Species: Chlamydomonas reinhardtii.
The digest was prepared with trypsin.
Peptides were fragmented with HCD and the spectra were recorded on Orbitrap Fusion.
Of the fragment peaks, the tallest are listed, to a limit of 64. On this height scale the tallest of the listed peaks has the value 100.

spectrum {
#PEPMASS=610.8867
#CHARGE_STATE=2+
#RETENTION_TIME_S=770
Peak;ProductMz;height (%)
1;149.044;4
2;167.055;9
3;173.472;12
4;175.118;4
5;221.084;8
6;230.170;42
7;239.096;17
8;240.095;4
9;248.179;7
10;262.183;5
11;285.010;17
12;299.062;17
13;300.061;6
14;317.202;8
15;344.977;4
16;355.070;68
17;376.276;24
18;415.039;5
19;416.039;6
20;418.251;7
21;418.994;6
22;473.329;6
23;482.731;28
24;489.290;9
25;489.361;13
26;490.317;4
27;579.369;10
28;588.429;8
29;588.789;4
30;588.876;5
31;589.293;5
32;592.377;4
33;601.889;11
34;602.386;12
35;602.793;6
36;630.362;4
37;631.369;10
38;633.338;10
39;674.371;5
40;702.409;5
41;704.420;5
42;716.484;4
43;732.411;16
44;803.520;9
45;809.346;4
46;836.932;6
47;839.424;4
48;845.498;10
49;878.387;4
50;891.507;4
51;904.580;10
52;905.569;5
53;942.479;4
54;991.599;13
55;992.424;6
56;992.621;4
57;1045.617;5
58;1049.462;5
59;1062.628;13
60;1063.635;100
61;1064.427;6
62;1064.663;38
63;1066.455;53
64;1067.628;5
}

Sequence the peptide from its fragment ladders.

Since the precursor at m/z 610.8867 has charge 2+, its neutral mass is 1219.759 Da.

Starting from water plus a proton (19.018), the y series reads from the C-terminus:
y1 376.276: +357.258 = K(+229.16)
y2 489.361: +113.085 = L/I
y3 588.429: +99.068 = V
y4 716.484: +128.055 = Q
y5 803.520: +87.036 = S
y6 904.580: +101.060 = T
Whole peptide (MH+) minus the last y ion: 316.19 = S with the terminal +229.16

We read the b series from the N-terminus, starting from a proton (1.007):
b1 317.202: +316.195 = S with the terminal +229.16
b2 418.251: +101.049 = T
b4 633.338: +215.087 = maybe N + T, or Q + S; order not shown
b5 732.411: +99.073 = V
b6 845.498: +113.087 = L/I
Remainder from the last b ion to MH+ minus water: 357.26 = K(+229.16)

[+229.1629]-STSQVLK[+229.1629] is the matched peptide, and its calculated mass is 1219.754 Da. The mass differences alone cannot distinguish L from I.

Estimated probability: 0.99
Fragment annotation:
230.170 intact tag
317.202 b1
376.276 y1
418.251 b2
489.361 y2
588.429 y3
601.889 parent-H2O²⁺
602.386 parent-H2O²⁺ 13C
633.338 b4
704.420 a5
716.484 y4
732.411 b5
803.520 y5
845.498 b6
904.580 y6